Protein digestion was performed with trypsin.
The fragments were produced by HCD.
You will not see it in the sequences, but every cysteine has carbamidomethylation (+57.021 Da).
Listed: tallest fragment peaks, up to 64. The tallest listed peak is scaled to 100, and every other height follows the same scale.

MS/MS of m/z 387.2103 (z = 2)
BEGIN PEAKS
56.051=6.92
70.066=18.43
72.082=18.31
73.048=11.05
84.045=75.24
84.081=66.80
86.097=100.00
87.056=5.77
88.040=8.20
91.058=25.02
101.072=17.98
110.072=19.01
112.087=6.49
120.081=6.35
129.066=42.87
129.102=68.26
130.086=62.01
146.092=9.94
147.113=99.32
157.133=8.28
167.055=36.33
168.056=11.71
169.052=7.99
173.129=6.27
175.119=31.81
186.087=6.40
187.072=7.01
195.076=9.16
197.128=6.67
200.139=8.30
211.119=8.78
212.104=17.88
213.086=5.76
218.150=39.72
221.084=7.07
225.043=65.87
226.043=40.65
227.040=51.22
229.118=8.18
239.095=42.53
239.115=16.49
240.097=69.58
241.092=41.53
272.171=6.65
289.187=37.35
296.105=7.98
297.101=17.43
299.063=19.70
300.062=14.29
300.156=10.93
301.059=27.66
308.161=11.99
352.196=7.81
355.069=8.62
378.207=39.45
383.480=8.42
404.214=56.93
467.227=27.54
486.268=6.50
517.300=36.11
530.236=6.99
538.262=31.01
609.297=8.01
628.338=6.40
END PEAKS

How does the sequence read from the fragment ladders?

The precursor's neutral mass is 772.406 Da, given m/z 387.2103 and charge 2+.

y ions in order from the C-terminus, measured from water plus a proton (19.018):
y1 147.113: +128.095 = K
y2 218.150: +71.037 = A
y3 289.187: +71.037 = A
y4 404.214: +115.027 = D
y5 517.300: +113.086 = L/I
From the last y ion up to MH+: 256.11 = tentatively Q + Q

That gives [256.11 Da]LDAAK; these steps do not settle the rest. Each L may be isoleucine.

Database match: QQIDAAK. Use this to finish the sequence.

- QQ: calculated 256.117, observed 256.11
The whole peptide comes to 772.408 Da, against 772.406 measured.

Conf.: 90%
Labelled peaks:
Q-NH3 immonium	84.05
K-NH3 immonium	84.08
L/I immonium	86.10
D immonium	88.04
a1+	101.07
y1-H2O+	129.10
y1-NH3+	130.09
y1+	147.11
int(DA)	187.07
y2-H2O+	200.14
y2+	218.15
int(ID)	229.12
b2-H2O+	239.12
b2-NH3+	240.10
y3+	289.19
int(IDA)	300.16
b3-H2O+	352.20
p-H2O++	378.21
y4+	404.21
b4-H2O+	467.23
y5+	517.30
b5-H2O+	538.26
b6-H2O+	609.30